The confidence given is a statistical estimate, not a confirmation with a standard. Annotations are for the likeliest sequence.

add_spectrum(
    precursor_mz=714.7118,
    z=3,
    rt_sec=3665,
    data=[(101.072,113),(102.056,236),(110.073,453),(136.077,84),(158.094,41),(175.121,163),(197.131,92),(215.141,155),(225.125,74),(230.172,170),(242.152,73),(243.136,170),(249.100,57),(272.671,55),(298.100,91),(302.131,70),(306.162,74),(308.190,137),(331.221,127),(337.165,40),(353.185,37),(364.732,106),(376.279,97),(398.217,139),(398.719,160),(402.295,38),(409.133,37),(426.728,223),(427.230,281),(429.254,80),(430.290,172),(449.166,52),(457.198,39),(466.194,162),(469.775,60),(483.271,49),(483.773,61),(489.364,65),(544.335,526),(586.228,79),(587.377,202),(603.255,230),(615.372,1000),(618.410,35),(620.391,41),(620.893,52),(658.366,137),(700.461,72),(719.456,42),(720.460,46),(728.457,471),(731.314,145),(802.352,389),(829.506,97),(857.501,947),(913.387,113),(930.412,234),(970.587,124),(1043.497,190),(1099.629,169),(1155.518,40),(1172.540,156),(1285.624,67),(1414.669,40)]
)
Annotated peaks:
y1: 175.121
y2: 306.162
y3: 466.194
y4: 603.255
y4(2+): 302.131
y5: 731.314
y6: 802.352
y7: 930.412
y8: 1043.497
y9: 1172.540
y10: 1285.624
y11: 1414.669
b1: 331.221
b2: 430.290
b3: 544.335
b4: 615.372
b5: 728.457
b6: 857.501
b7: 970.587
b8: 1099.629
y1-17: 158.094
y3-17: 449.166
y4-17: 586.228
y7-17: 913.387
y7-17(2+): 457.198
y9-17: 1155.518
a2: 402.295
a4: 587.377
a5: 700.461
a6: 829.506
int LE-28: 215.141
int LE-18: 225.125
int LQ: 242.152
int LE: 243.136
int HC(cam): 298.100
int AQH: 337.165
Q immonium: 101.072
E immonium: 102.056
H immonium: 110.073
whole tag: 230.172
Possible identities:
#1 (tmt)-TVNALEIELQAQHC(cam)MR (near certain, 99%)
Elemental formula: C87[13C]4H153N26[15N]O28S2
Matched intensity: 78%
Bonds covered: 15 of 15
Observed mass: 2141.114 Da
Residues the ladder does not order: none

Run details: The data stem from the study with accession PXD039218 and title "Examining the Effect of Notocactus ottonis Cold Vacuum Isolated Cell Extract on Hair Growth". Sample conditions: organism: Mus musculus; material: skin; treatment: vehicle (propylene glycol, ethanol, water); time: 1 week; fraction: 4. Protease for the digest: trypsin. Instrument = Q Exactive; fragmentation = HCD.